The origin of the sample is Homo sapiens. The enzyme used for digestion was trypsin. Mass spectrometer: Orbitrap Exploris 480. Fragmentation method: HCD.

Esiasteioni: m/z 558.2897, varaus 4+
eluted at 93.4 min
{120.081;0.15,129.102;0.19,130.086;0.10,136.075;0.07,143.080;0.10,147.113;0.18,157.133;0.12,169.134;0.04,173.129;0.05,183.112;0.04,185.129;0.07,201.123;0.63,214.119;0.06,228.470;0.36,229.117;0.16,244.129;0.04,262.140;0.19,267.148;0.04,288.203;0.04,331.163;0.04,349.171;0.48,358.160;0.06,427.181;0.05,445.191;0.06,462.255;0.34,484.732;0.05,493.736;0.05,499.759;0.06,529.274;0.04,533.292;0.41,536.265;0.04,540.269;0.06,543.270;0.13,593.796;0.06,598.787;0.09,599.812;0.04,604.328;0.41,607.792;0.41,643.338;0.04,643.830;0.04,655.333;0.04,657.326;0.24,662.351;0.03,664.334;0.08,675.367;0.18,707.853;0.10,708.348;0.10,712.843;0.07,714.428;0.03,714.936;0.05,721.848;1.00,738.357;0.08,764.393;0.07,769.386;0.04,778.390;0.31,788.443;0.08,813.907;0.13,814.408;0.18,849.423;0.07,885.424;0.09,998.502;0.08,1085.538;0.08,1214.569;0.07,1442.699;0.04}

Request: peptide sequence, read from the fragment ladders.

The precursor at m/z 558.2897, charge 4+, has a neutral mass of 2229.130 Da.

y series from the C-terminal end, starting value H2O + H+ (19.018):
y1 147.113: +128.095 = K
y2 262.140: +115.027 = D
y3 349.171: +87.031 = S
y4 462.255: +113.084 = L/I
y5 533.292: +71.037 = A
y6 604.328: +71.036 = A
y7 675.367: +71.039 = A
y8 788.443: +113.076 = L/I
From the final y ion to the full peptide (MH+): 1441.69 = unidentified residues

b series, N-terminal residue first, counted from a proton (1.007):
b2 229.117: +228.110 = perhaps D + L/I, or E + V, or M + P (order unknown)
b3 358.160: +129.043 = E
b4 445.191: +87.031 = S
b? 998.502: +553.311 = unidentified residues
b? 1085.538: +87.036 = S
b? 1214.569: +129.031 = E
b? 1442.699: +228.130 = perhaps D + L/I, or E + V (order unknown)

Combined: <gap 228.110>ES<gap 553.311>SE<gap 228.130>LAAALSDK. These steps give only the mass of each gap. Each L may be isoleucine.

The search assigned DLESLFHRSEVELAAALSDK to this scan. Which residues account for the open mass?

228.110 Da is DL, whose residues add up to 228.111.
553.311 Da is LFHR, whose residues add up to 553.313.
228.130 Da is VE, whose residues add up to 228.111.
Total: 2229.128 Da calculated, 2229.130 Da from the precursor.

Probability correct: 99%
Peak assignments: 147.113 [y1+]; 262.140 [y2+]; 349.171 [y3+]; 462.255 [y4+]; 533.292 [y5+]; 267.148 [y5++]; 604.328 [y6+]; 675.367 [y7+]; 788.443 [y8+]; 229.117 [b2+]; 358.160 [b3+]; 445.191 [b4+]; 998.502 [b8+]; 499.759 [b8++]; 1085.538 [b9+]; 543.270 [b9++]; 1214.569 [b10+]; 607.792 [b10++]; 657.326 [b11++]; 1442.699 [b12+]; 721.848 [b12++]; 778.390 [b13++]; 813.907 [b14++]; 849.423 [b15++]; 129.102 [y1-H2O+]; 130.086 [y1-NH3+]; 244.129 [y2-H2O+]; 331.163 [y3-H2O+]; 427.181 [b4-H2O+]; 540.269 [b5-H2O+]; 598.787 [b10-H2O++]; 712.843 [b12-H2O++]; 769.386 [b13-H2O++]; 201.123 [a2+]; 143.080 [AA internal]; 157.133 [LA-CO internal]; 185.129 [LA internal]; 214.119 [AAA internal]; 120.081 [immonium F]; 814.408 [b14++ iso1]